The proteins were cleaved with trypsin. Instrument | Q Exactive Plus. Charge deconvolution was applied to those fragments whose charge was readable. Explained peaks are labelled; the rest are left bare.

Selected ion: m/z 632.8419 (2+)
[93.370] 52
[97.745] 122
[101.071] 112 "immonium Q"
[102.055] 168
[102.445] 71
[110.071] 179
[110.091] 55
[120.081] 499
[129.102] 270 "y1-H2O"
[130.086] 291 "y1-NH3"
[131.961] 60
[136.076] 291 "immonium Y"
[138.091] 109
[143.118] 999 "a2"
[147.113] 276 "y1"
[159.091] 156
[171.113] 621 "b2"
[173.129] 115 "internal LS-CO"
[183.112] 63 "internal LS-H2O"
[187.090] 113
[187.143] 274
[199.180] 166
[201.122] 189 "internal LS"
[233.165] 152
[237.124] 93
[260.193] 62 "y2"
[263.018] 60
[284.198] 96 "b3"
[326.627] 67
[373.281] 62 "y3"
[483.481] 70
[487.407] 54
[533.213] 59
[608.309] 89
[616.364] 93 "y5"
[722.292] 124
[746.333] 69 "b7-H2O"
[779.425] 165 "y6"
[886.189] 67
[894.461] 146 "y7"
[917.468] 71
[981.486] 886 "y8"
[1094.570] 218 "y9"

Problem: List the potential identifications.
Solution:
#1 GILSDYDQLIK: near certain

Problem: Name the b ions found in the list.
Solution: b2 and b3.

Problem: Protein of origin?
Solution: Uncharacterized protein (SAMN05444388_10469, A0A1M5M769), residues 282 to 292.